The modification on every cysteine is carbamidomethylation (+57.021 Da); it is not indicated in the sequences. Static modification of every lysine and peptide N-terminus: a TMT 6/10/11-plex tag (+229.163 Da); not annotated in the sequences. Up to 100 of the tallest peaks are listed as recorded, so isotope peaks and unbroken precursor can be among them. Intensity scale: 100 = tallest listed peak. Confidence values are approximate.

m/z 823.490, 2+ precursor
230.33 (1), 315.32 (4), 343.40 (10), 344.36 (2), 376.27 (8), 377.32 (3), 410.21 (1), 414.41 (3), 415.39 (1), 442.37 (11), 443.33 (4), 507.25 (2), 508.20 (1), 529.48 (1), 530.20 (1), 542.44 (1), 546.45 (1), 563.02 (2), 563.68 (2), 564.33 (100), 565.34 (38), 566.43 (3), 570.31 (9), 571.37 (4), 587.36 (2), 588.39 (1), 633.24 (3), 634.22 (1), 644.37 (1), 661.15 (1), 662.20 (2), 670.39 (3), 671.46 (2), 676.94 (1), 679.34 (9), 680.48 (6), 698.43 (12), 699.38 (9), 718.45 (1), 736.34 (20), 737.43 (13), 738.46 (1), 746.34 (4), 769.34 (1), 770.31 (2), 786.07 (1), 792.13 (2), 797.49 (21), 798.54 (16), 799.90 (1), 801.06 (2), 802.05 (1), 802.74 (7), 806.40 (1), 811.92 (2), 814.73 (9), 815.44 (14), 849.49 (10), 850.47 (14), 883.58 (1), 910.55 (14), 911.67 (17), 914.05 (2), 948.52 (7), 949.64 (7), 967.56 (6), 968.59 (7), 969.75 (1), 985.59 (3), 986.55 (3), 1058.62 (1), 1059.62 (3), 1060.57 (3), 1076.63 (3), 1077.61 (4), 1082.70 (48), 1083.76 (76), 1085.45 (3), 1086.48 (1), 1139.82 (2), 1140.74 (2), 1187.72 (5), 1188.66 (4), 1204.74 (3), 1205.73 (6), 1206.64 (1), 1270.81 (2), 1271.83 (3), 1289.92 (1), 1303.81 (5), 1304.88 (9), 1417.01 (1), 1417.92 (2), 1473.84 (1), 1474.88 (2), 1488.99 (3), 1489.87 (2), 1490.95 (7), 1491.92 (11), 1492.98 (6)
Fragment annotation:
376.27: y(1)
507.25: y(2)
564.33: y(3)
679.34: y(4)
736.34: y(5)
849.49: y(6)
948.52: y(7)
1076.63: y(8)
1204.74: y(9)
1303.81: y(10)
343.40: b(1)
442.37: b(2)
570.31: b(3)
698.43: b(4)
797.49: b(5)
910.55: b(6)
967.56: b(7)
1082.70: b(8)
1059.62: y(8)-NH3
949.64: b(7)-H2O
315.32: a(1)
414.41: a(2)
670.39: a(4)
814.73: precursor-H2O++
815.44: precursor-NH3++
377.32: y(1) 13C
443.33: b(2) 13C
508.20: y(2) 13C
565.34: y(3) 13C
571.37: b(3) 13C
1060.57: y(8)-NH3 13C
Candidate sequences:
1. LVQQVLGN(deam)GMK (prob. 99%)
Modified residues: deamidation on N8; Formula: C67[13C]8H130N16[15N]2O20S; Theoretical neutral mass: 1644.9639 Da; Intensity explained: 56%; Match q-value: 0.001; Species: Paratrimastix pyriformis; Neutral mass: 1644.965 Da; Stretches of unproven order: none

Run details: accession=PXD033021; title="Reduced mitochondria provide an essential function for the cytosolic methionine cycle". Sample organism: Paratrimastix pyriformis. The proteins underwent trypsin digestion. Peptides were fragmented with CID and the spectra were recorded on Orbitrap Fusion. Fragments were measured at unit resolution, so match them within 0.5 m/z.